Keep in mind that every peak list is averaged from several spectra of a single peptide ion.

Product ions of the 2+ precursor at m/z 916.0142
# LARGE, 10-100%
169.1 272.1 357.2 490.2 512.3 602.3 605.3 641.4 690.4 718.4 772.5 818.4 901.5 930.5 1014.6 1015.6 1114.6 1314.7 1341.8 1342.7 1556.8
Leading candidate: FKDVDLVIEAVIENVK
Estimated confidence: almost certain
Mods: none
Theoretical neutral mass: 1830.0139 Da
Residues whose order the peaks leave open: F1-V4, A10-V11, I12-K16
Annotation:
b(4): 490.2
y(5): 602.3
b(5): 605.3
a(6): 690.4
b(6): 718.4
y(7): 772.5
y(8): 901.5
b(8): 930.5
y(9): 1014.6
y(9)+i: 1015.6
a(12): 1314.7
y(12): 1341.8

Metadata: The sample was taken from Zea mays. Tandem mass spectra were obtained by HCD. The fragment scans are low resolution (about ±0.5 m/z).